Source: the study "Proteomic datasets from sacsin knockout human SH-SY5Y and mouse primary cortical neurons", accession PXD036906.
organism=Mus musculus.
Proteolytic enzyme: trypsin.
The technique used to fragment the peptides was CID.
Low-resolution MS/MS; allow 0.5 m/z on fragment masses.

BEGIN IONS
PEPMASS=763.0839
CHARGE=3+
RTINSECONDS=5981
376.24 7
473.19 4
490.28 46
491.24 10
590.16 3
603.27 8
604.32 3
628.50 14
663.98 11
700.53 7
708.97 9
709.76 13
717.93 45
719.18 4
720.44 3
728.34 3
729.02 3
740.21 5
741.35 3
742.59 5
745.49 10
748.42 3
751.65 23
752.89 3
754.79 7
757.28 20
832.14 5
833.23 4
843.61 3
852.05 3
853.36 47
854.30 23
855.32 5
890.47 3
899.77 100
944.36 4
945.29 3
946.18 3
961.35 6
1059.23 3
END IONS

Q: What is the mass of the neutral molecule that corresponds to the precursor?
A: In daltons, 2286.230, from (m/z − 1.00728) × 3.

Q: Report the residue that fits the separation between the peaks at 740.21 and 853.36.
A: With a residue mass of 113.08, leucine or isoleucine (L/I) matches the gap of 113.15.

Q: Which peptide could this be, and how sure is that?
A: [TMT6plex]-YFSLIPTGFADENINK[TMT6plex] [0.99]

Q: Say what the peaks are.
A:
  376.24 y1
  490.28 y2
  603.27 y3
  961.35 y6
  590.16 y8^2
  717.93 y11^2
  740.21 b4
  853.36 b5
  628.50 b9^2
  663.98 b10^2
  899.77 b14^2
  473.19 y2-NH3
  944.36 y6-NH3
  708.97 y11-H2O^2
  757.28 precursor-H2O^3
  491.24 y2 13C
  604.32 y3 13C
  741.35 b4 13C
  854.30 b5 13C
  945.29 y6-NH3 13C

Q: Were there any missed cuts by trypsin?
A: Count: 0.